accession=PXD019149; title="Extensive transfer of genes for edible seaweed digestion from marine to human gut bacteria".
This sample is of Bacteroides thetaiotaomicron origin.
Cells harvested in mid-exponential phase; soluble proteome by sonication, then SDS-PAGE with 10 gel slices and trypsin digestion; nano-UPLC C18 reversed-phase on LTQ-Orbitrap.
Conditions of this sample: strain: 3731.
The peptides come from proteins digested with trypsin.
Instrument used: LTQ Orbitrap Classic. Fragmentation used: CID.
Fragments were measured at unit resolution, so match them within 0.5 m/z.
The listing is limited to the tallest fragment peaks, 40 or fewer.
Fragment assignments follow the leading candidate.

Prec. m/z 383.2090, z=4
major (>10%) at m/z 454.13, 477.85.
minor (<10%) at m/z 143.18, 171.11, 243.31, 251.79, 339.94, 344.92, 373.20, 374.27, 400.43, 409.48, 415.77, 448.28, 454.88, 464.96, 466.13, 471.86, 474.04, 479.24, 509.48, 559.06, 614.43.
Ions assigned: 374.27 y4, 251.79 y5(2+) +K, 344.92 y7(2+) +AD, 409.48 y8(2+) +E, 509.48 y10(2+) +AE, 559.06 y11(2+) +V, 373.20 y11(3+), 415.77 y12(3+) +K, 454.13 y13(3+) +D, 477.85 y14(3+) +A, 171.11 b2 +VA, 471.86 y14-H2O(3+)
Proposed peptide: VADKVAEEADKAVGK (near certain)
Theoretical neutral mass: 1528.8097 Da
Precursor mass error: -1.8 ppm
Matched intensity: 91%
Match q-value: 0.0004
Precursor neutral mass: 1528.807 Da